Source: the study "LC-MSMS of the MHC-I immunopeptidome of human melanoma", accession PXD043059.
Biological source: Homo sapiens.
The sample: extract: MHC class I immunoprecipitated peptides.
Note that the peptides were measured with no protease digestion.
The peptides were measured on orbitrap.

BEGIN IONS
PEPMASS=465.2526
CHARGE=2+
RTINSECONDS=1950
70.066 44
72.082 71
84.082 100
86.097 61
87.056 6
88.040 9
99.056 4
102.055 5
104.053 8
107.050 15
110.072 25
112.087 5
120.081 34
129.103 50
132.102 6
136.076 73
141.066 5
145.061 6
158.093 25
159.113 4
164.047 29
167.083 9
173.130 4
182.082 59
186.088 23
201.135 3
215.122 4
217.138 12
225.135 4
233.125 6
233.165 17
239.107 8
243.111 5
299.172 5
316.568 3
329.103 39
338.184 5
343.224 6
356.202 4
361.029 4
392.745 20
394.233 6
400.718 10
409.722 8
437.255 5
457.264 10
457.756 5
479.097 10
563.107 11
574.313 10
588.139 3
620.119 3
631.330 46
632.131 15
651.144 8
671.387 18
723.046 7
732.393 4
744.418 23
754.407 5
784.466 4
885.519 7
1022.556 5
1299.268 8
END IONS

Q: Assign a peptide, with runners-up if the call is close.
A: NALGHVRY
Estimated probability: 99%
Next best: none in contention

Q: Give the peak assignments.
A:
m/z 182.082: y1
m/z 338.184: y2
m/z 437.255: y3
m/z 574.313: y4
m/z 631.330: y5
m/z 744.418: y6
m/z 186.088: b2
m/z 299.172: b3
m/z 87.056: a1
m/z 158.093: a2
m/z 72.082: imm V
m/z 86.097: imm L/I
m/z 110.072: imm H
m/z 112.087: imm R-17
m/z 136.076: imm Y

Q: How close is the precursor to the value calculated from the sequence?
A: The calculated value is m/z 465.2512, and the resulting error is +3.0 ppm.